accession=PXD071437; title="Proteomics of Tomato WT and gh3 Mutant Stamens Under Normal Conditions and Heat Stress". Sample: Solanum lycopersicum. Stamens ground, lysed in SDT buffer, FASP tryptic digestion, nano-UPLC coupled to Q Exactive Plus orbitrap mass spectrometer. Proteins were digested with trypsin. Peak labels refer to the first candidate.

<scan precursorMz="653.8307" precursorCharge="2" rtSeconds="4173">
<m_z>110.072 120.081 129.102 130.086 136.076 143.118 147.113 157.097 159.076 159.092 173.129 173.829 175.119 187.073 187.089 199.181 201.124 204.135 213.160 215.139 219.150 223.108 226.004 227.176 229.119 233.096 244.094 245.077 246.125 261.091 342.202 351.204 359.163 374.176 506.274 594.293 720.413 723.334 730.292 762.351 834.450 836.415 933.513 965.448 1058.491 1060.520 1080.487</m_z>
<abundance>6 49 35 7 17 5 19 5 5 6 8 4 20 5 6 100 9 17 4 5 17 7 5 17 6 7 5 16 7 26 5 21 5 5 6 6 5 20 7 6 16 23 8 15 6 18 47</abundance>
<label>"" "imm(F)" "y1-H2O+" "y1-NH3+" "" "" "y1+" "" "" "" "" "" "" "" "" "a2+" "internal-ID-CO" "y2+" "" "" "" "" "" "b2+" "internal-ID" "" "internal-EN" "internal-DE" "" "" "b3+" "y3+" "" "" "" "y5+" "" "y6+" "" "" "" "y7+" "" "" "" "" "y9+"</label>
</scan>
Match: LIDELENEFGK
Confidence in the match: confident, 99%
Chemical formula: C58H91N13O21
Calculated monoisotopic mass: 1305.6452 Da
Precursor mass error: +1.2 ppm
Bonds covered: 8 of 10
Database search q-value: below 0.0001
Organism: Solanum lycopersicum
Observed mass: 1305.647 Da
Order not shown by the fragments: N7-E8